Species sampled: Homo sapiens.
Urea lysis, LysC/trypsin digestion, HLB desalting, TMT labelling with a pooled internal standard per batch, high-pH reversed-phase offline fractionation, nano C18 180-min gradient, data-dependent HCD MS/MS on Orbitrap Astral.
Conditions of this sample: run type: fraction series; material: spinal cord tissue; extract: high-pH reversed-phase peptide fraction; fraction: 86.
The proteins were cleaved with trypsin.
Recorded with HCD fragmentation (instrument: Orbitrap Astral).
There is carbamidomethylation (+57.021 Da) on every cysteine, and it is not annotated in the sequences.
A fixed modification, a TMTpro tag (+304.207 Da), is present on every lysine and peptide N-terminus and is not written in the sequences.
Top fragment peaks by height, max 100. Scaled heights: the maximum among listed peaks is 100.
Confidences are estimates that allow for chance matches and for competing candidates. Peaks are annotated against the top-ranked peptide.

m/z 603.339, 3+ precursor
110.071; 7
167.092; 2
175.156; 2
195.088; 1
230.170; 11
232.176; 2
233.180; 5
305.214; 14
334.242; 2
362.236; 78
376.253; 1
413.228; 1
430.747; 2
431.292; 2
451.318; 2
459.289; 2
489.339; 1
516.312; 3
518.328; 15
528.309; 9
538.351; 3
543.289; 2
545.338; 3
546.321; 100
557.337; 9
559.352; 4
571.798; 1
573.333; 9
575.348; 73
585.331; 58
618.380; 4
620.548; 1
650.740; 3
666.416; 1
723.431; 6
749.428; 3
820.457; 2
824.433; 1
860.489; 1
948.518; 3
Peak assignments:
| m/z | ion |
|---|---|
| 110.071 | imm. H |
| 305.214 | intact tag |
| 376.253 | b1 |
| 430.747 | y5++ |
| 451.318 | y1 |
| 489.339 | b2 |
| 538.351 | y2 |
| 543.289 | b7++ |
| 571.798 | b8++ |
| 618.380 | b3 |
| 666.416 | y3 |
| 723.431 | y4 |
| 749.428 | b4 |
| 820.457 | b5 |
| 860.489 | y5 |
| 948.518 | b6 |
Assignment: AIEMAQHGQSK
Match confidence: fairly confident
Alternatives: none found
Mods: only the fixed ones
Formula: C65[13C]14H132N18[15N]4O23S
Calculated monoisotopic mass: 1806.9907 Da
Matched intensity: 12%
Cleavages seen: 10 of 10
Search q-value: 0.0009
Organism: Homo sapiens
Measured neutral mass: 1806.995 Da